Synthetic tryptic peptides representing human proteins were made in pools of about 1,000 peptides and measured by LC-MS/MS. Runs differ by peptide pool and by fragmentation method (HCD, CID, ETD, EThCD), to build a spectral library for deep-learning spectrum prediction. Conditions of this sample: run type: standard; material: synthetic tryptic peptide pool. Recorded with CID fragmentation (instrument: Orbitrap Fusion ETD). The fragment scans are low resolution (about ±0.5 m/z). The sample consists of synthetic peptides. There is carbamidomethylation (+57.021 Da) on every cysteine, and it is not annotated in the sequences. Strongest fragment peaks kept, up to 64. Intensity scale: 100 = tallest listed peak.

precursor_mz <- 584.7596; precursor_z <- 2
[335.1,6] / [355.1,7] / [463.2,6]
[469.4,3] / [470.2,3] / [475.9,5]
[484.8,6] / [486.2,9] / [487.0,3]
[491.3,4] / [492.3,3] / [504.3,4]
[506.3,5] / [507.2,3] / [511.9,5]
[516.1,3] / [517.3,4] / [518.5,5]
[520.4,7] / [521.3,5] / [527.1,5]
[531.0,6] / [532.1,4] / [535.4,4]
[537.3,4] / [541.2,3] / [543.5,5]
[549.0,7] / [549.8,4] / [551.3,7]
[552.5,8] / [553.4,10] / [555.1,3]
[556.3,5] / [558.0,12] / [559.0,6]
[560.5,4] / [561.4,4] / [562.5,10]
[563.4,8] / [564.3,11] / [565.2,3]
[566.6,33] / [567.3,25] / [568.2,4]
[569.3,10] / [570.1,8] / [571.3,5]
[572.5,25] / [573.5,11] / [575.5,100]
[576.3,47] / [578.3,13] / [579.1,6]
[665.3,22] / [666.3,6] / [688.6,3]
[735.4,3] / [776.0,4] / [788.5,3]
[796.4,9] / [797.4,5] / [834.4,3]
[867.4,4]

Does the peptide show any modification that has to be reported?
None to report.

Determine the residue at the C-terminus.
Arginine, symbol R.

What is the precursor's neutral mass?
1167.505 Da, found by subtracting 1.00728 from the m/z and multiplying the difference by 2.

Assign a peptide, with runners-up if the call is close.
EATAMTTQCR (0.99)

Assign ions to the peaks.
y2 (335.1), y3 (463.2), y4 (564.3), y5 (665.3), y6 (796.4), y7 (867.4), b5 (504.3), b8 (834.4), b4-H2O (355.1), b5-H2O (486.2), prec-H2O++ (575.5), b5-H2O M+1 (487.0), y4 M+1 (565.2), y5 M+1 (666.3), y6 M+1 (797.4)

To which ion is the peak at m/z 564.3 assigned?
m/z 564.3: y4, the last 4 residues (TQCR), charge 1+.

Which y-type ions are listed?
y2, y3, y4, y5, y6 and y7.

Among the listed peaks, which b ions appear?
b5 and b8.

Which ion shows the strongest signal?
The m/z 575.5 peak is prec-H2O++, meaning the whole peptide after loss of water.